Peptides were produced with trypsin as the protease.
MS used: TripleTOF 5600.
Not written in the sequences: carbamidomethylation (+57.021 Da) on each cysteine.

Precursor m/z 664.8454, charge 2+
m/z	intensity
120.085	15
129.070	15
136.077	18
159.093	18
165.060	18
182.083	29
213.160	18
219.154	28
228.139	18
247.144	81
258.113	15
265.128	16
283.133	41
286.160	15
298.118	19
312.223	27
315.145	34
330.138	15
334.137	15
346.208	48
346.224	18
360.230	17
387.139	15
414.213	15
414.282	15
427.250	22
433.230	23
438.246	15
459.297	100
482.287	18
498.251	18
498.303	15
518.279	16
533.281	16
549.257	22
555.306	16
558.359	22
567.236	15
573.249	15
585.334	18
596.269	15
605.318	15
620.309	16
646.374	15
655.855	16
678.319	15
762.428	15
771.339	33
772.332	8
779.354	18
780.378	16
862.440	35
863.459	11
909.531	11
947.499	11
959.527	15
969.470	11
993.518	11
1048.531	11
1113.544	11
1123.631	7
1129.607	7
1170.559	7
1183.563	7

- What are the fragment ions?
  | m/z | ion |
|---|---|
| 459.297 | b4 |
| 247.144 | b2 |
| 346.208 | b3 |
| 283.133 | y2 |
| 771.339 | y6 |
| 182.083 | y1 |
| 558.359 | b5 |
| 136.077 | imm. Y |
| 159.093 | imm. W |
| 655.855 | precursor-H2O++ |
| 414.213 | int(VWQ) |
| 567.236 | y5-H2O |
| 959.527 | b8 |
| 1129.607 | b10-H2O |

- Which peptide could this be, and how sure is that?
  FVVLVWQSSTY
Certainty: near certain